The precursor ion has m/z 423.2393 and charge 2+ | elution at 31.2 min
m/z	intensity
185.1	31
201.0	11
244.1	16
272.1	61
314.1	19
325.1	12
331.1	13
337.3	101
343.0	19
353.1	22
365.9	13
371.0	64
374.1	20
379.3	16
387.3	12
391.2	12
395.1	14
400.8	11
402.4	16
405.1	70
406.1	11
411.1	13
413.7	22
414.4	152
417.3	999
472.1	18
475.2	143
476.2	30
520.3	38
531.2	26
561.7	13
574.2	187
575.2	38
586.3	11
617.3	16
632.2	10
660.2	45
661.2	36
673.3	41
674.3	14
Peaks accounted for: 374.1 -> y3 +NIK, 475.2 -> y4 +T, 574.2 -> y5 +V, 673.3 -> y6 +V, 337.3 -> y6^2, 272.1 -> b3 +GDV, 371.0 -> b4 +V, 353.1 -> b4-18, 414.4 -> p-18^2, 476.2 -> y4 isotope, 575.2 -> y5 isotope, 674.3 -> y6 isotope
Candidate sequences:
1. GDVVTNIK (confidence 98%)
PTMs: none | Molecular formula: C36H64N10O13 | Error: -1.6 ppm | Explained intensity: 36% | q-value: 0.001 | From protein: Transcriptional regulator LsrR (lsrR, P76141) | Residues whose order the peaks leave open: G1-D2, N6-K8

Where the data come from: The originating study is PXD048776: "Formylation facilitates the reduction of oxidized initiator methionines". Sampled organism(s): Escherichia coli. Conditions of this sample: method: C18 nanoLC, Orbitrap Fusion Lumos, positive mode, DDA CID. The proteins underwent trypsin digestion. Fragmentation was carried out by CID. MS2 resolution: low (0.5 m/z tolerance).